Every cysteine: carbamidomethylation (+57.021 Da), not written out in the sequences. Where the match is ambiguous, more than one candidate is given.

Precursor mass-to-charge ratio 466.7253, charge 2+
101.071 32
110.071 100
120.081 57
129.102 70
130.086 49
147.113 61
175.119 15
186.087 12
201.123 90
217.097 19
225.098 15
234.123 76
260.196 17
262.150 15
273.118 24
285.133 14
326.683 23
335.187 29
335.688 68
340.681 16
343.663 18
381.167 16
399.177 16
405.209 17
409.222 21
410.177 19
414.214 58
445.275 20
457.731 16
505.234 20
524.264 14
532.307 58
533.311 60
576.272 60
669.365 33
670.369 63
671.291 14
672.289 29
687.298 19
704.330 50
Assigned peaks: y1 +R = 175.119, y2 +S = 262.150, y4 +NE = 505.234, y5 +A = 576.272, y6 +Q = 704.330, b6 = 671.291, y6-NH3 = 687.298, y6-H2O^2 = 343.663, a2 = 201.123, imm(Q) = 101.071
ID: DLQANESR, near certain
Modifications: none
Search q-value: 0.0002
Measured neutral mass: 931.436 Da
Order not fixed by the main ion series: D1-L2, N5-E6

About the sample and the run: Derived from Actinia fragacea. Conditions of this sample: extract: SDT buffer protein extract, trypsin digest. The proteins were cleaved with trypsin. The peptides were measured on Q Exactive HF.